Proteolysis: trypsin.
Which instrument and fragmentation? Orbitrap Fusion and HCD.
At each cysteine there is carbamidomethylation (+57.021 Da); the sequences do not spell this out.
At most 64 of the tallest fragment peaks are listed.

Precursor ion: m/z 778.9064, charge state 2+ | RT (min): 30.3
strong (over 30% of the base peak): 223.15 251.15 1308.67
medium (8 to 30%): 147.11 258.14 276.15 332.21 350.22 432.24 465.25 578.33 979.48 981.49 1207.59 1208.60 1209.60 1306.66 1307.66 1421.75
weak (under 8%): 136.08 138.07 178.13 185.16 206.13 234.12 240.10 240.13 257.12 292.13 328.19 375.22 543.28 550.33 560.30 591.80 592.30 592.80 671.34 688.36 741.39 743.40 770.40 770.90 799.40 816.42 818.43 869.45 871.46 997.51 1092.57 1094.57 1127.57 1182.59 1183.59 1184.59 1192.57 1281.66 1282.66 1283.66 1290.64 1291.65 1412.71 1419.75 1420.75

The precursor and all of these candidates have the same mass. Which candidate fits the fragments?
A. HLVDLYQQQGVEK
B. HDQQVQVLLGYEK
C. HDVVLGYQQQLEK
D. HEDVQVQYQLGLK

HLVDLYQQQGVEK, option A. Matched b and y fragment ions: 22 for A, 4 for B, 4 for C and 2 for D.

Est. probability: 99%
Fragment annotation: 136.08 = Imm-Y, 147.11 = y1, 223.15 = a2, 251.15 = b2, 257.12 = internal-QQ, 258.14 = y2-H2O, 276.15 = y2, 292.13 = internal-YQ, 328.19 = internal-LVD, 332.21 = b3-H2O, 350.22 = b3, 375.22 = y3, 432.24 = y4, 465.25 = b4, 543.28 = y5-NH3, 550.33 = a5, 560.30 = y5, 578.33 = b5, 591.80 = b10++, 592.30 = b10++ 13C, 592.80 = b10++ 13C2, 671.34 = y6-NH3, 688.36 = y6, 741.39 = b6, 770.40 = parent-NH3++, 770.90 = parent-NH3++ 13C, 799.40 = y7-NH3, 816.42 = y7, 869.45 = b7, 979.48 = y8, 997.51 = b8, 1092.57 = y9, 1182.59 = b10, 1183.59 = b10 13C, 1184.59 = b10 13C2, 1207.59 = y10, 1208.60 = y10 13C, 1209.60 = y10 13C2, 1281.66 = b11, 1282.66 = b11 13C, 1283.66 = b11 13C2, 1306.66 = y11, 1307.66 = y11 13C, 1308.67 = y11 13C2, 1419.75 = y12, 1420.75 = y12 13C, 1421.75 = y12 13C2